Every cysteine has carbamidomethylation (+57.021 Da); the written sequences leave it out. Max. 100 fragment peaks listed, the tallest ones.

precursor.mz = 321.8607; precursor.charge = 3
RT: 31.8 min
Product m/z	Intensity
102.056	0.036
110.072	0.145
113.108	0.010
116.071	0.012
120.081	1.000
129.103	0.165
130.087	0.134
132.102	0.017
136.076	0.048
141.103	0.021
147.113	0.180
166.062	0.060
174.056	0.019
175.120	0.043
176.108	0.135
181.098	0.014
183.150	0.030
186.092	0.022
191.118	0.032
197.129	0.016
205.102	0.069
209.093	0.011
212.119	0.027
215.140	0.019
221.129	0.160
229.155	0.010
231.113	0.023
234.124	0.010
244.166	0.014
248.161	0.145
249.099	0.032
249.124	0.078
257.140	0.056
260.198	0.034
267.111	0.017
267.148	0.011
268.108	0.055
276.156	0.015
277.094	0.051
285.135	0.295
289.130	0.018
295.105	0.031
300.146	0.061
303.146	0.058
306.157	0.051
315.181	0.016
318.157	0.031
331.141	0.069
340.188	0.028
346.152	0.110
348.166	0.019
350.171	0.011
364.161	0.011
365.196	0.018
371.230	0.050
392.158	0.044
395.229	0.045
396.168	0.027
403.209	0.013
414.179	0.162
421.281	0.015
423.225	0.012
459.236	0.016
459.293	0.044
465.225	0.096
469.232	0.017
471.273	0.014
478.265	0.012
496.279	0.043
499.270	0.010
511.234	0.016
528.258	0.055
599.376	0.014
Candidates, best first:
  NLHPLEIK (85%)
  something unlisted (15%)
Formula: C44H74N12O12
Theoretical neutral mass: 962.5549 Da
Bond coverage: 3 of 7
Peak labels:
imm(E) 102.056
imm(H) 110.072
y1-H2O 129.103
y1-NH3 130.087
y1 147.113
y2 260.198
b3-NH3 348.166
b3 365.196
y3-H2O 371.230
y5 599.376

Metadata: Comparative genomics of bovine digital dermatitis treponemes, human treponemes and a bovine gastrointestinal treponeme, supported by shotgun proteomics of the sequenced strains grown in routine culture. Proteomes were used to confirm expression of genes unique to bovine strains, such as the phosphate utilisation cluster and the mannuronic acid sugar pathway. Experimental condition: organism: Treponema sp. T19; material: cell pellet. Digest: trypsin. Recorded on Q Exactive.